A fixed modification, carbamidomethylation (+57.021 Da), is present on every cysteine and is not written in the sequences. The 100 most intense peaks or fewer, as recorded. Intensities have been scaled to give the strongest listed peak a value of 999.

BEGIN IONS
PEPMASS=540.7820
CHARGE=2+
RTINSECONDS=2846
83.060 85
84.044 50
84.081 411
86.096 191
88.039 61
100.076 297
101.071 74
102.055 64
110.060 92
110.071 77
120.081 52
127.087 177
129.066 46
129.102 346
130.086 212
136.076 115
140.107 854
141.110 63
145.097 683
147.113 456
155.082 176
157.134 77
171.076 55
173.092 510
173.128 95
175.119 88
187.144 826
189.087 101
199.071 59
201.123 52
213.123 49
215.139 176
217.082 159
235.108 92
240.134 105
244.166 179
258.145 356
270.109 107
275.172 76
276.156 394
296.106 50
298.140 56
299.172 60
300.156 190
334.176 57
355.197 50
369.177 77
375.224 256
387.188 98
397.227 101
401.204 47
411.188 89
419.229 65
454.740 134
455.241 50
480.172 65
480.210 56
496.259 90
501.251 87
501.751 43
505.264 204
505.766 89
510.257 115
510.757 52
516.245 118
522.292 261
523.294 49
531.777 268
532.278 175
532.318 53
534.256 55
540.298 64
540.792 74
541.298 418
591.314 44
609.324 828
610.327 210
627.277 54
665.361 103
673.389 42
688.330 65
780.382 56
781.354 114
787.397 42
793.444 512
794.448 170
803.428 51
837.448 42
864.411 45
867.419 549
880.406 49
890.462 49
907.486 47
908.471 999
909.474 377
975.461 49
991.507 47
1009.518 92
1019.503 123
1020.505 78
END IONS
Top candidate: ATDK(+56.03)SFVEK (prob. 90%)
Modified residues: propionylation on K4 | Calculated mass: 1079.5499 Da | Precursor error: -0.4 ppm | Intensity explained: 60% | Bond coverage: 8 of 8
Ion assignments:
  908.471 y(7)
  609.324 y(5)
  145.097 a(2)
  793.444 y(6)
  173.092 b(2)
  147.113 y(1)
  84.081 imm K-NH3
  276.156 y(2)
  909.474 y(7) isotope
  258.145 y(2)-H2O
  129.102 y(1)-H2O
  531.777 p-H2O 2+
  522.292 y(4)
  375.224 y(3)
  130.086 y(1)-NH3
  610.327 y(5) isotope
  505.264 y(8) 2+
  300.156 internal DK(+56.03)
  155.082 b(2)-H2O
  532.278 p-H2O 2+ isotope
  794.448 y(6) isotope
  217.082 internal TD
  454.740 y(7) 2+
  270.109 b(3)-H2O
  397.227 y(6) 2+
  189.087 internal TD-CO
  387.188 internal DK(+56.03)S
  1009.518 y(8)
  235.108 internal SF
  496.259 y(8)-H2O 2+
  505.766 y(8) 2+ isotope
  369.177 internal DK(+56.03)S-H2O
  688.330 b(6)-H2O
  419.229 internal K(+56.03)SF
  102.055 imm E
  88.039 imm D
  199.071 internal TD-H2O
  334.176 internal SFV
  534.256 internal DK(+56.03)SF
  120.081 imm F
  455.241 y(7) 2+ isotope
  84.044 imm E-H2O
  523.294 y(4) isotope
  890.462 y(7)-H2O
  991.507 y(8)-H2O
  401.204 internal TDK(+56.03)
  591.314 y(5)-H2O
  787.397 b(7)-H2O

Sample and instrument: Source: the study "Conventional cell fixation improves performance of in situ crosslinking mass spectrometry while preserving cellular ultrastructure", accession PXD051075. Species in the dataset: Escherichia coli and Homo sapiens. Sample details: strain: A549; material: cells; treatment: 4% formaldehyde fixation; dose: 1 mM labeling reagent; time: 30 min labeling; medium: Ham's F-12K with 10% FBS. The proteins underwent trypsin digestion. Instrument: Orbitrap Eclipse, HCD.